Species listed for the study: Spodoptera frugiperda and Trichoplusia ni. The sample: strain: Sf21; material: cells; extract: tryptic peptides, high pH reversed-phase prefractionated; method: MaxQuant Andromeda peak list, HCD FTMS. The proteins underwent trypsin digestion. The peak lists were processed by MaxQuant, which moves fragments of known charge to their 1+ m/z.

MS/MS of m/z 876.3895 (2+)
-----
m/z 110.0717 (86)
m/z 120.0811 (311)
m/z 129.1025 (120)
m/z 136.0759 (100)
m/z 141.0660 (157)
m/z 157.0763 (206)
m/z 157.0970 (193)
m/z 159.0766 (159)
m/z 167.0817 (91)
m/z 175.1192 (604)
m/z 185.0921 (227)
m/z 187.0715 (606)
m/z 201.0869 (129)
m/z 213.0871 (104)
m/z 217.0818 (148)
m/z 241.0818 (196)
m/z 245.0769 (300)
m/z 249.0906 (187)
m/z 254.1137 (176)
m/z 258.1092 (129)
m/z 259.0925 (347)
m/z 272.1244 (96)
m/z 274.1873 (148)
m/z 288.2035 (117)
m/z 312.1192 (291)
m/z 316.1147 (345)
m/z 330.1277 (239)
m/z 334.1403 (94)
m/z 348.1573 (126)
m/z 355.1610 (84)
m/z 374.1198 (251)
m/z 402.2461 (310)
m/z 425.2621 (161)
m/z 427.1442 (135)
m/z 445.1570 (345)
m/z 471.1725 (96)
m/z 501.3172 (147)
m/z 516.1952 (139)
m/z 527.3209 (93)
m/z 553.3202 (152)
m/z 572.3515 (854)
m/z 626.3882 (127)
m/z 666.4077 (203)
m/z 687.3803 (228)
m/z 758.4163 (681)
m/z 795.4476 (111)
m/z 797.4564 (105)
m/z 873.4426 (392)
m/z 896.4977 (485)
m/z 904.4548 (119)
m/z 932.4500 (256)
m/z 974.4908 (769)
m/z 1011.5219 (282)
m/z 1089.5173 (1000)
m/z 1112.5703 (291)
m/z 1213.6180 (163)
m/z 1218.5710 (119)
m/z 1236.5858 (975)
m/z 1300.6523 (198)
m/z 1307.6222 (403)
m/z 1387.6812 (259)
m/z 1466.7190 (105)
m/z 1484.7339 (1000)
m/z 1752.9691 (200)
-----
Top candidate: ADEEAFDTDADAVQVR
Conf.: high, 99%
Modifications: none; Precursor error: -0.1 ppm; Backbone bonds with an ion: 14 of 15; Precursor neutral mass: 1750.764 Da
Identified fragments: immonium F (120.0811) | a2 (159.0766) | y1 (175.1192) | b2 (187.0715) | int EA (201.0869) | int DT (217.0818) | int EE-H2O (241.0818) | int DE (245.0769) | int ADA (258.1092) | int EE (259.0925) | y2 (274.1873) | int EEA-H2O (312.1192) | b3 (316.1147) | int EEA (330.1277) | int AFD (334.1403) | int EAF (348.1573) | int DEE (374.1198) | y3 (402.2461) | b4-H2O (427.1442) | b4 (445.1570) | y4 (501.3172) | b5 (516.1952) | y5 (572.3515) | y6 (687.3803) | y7 (758.4163) | y8 (873.4426) | y9 (974.4908) | y10 (1089.5173) | y11-H2O (1218.5710) | y11 (1236.5858) | y12 (1307.6222)